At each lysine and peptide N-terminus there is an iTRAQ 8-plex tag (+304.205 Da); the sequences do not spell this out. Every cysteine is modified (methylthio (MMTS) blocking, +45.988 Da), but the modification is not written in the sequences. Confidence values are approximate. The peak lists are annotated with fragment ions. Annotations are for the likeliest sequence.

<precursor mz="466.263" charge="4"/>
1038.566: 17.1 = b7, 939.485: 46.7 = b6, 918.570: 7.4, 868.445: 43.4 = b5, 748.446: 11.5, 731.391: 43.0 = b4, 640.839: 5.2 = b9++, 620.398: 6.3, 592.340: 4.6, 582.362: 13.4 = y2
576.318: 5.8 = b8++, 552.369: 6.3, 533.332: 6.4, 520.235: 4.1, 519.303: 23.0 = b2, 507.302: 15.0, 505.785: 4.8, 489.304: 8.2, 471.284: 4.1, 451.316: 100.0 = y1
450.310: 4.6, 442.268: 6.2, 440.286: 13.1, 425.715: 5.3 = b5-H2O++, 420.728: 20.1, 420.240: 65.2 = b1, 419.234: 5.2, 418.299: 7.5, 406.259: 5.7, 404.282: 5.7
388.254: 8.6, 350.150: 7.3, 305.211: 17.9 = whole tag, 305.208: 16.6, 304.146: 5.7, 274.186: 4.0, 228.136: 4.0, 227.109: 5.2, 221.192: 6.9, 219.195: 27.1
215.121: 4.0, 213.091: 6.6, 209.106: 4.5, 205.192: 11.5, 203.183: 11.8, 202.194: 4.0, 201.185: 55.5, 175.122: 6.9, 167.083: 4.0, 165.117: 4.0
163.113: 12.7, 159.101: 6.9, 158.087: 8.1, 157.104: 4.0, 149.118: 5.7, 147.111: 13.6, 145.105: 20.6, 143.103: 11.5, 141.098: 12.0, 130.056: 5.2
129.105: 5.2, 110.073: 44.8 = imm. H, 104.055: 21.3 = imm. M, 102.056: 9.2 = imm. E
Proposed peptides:
- DVPDHAVLEMK 99%
Modifications: only the fixed ones | Calculated monoisotopic mass: 1861.0229 Da | Cleavages seen: 9 of 10 | Source protein: Heterogeneous nuclear ribonucleoprotein U-like protein 1 (HNRNPUL1, Q9BUJ2) | Residues: 552-562 | Taxon: Homo sapiens

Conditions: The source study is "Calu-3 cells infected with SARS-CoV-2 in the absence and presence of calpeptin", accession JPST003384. Sampled organism(s): Homo sapiens. The sample: strain: Calu-3; material: cells. Enzymatic digestion was performed using trypsin. Source instrument: TripleTOF 5600.